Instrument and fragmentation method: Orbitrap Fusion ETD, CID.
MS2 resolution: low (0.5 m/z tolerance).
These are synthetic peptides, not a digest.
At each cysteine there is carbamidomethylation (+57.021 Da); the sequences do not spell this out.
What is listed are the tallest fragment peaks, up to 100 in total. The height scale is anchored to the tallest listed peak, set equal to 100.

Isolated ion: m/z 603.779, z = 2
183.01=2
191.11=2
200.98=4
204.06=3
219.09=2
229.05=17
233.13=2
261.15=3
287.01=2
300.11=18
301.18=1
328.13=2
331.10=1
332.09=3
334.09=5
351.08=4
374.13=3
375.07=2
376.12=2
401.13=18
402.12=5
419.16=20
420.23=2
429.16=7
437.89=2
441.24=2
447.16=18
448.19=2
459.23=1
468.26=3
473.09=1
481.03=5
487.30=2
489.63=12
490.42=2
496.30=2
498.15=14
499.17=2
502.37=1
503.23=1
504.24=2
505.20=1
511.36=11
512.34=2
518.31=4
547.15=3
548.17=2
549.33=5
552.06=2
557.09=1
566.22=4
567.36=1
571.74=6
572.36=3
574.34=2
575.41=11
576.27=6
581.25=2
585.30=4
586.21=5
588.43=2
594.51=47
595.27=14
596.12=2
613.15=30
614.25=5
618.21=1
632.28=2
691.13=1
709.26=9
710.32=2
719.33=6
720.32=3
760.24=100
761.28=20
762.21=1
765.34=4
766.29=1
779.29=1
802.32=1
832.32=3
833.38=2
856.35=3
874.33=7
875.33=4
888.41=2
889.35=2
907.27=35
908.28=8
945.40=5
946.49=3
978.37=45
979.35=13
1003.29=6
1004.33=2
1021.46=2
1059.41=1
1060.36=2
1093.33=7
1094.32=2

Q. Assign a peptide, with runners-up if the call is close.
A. {"LDAFFDFM(ox)GK": "99%"}

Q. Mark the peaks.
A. 760.24 -> y6, 594.51 -> p-H2O 2+, 978.37 -> y8, 907.27 -> y7, 613.15 -> y5, 761.28 -> y6 13C, 419.16 -> a4, 300.11 -> b3, 447.16 -> b4, 229.05 -> b2, 498.15 -> y4, 979.35 -> y8 13C, 489.63 -> y8 2+, 709.26 -> b6, 908.28 -> y7 13C, 429.16 -> b4-H2O, 1093.33 -> y9, 1003.29 -> b8, 334.09 -> y3-NH3, 614.25 -> y5 13C, 566.22 -> a5, 200.98 -> a2, 351.08 -> y3, 856.35 -> b7, 547.15 -> y9 2+, 204.06 -> y2, 1094.32 -> y9 13C, 499.17 -> y4 13C, 448.19 -> b4 13C, 710.32 -> b6 13C, 1004.33 -> b8 13C

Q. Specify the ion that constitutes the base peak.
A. Ion y6 is the peak at m/z 760.24: the last 6 residues (FDFMGK), charge 1+.

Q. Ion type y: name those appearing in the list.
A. y2, y3, y4, y5, y6, y7, y8 and y9.

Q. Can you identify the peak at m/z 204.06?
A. m/z 204.06 is labelled y2, which refers to the last 2 residues (GK), charge 1+.